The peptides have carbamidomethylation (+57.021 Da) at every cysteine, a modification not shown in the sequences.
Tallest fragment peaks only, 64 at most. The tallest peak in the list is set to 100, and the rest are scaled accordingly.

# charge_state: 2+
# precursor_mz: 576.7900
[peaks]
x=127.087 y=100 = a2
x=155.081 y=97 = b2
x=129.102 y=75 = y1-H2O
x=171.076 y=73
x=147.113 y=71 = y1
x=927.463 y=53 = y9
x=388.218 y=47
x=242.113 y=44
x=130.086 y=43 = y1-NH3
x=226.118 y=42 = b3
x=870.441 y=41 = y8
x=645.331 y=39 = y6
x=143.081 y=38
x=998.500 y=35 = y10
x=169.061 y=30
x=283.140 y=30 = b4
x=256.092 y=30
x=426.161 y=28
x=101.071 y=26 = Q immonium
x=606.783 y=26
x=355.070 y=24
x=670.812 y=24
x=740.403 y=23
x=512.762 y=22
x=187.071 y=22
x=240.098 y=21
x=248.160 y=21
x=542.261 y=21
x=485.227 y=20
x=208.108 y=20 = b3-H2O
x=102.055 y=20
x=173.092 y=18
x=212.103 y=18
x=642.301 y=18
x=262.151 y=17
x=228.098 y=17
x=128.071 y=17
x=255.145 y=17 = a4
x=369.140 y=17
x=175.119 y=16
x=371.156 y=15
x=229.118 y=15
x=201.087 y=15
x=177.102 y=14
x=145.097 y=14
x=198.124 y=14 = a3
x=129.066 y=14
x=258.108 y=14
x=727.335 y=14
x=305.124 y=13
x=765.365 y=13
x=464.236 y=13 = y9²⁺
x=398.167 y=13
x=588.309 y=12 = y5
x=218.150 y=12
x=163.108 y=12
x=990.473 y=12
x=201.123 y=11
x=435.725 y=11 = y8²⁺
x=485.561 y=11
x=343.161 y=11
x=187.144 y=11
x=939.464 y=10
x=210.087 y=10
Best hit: GPAGPQGP(ox)RGDK - 0.70; something unlisted - 0.30
Precursor neutral mass: 1151.565 Da

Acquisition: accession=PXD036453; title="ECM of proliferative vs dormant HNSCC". The study covers Homo sapiens and Mus musculus. The study characterizes the extracellular matrix composition of proliferative versus dormant head and neck squamous cell carcinoma (HEp3) xenografts to identify ECM niche components that instruct tumor cell dormancy. Tumors were decellularized to enrich insoluble ECM proteins, which were analysed by label-free proteomics. Sample conditions: strain: HEp3; material: tumor xenograft; health: head and neck squamous cell carcinoma; tumor state: proliferative; extract: decellularized ECM-enriched insoluble fraction. The digesting enzyme was trypsin. Instrument for these spectra: LTQ Orbitrap Velos.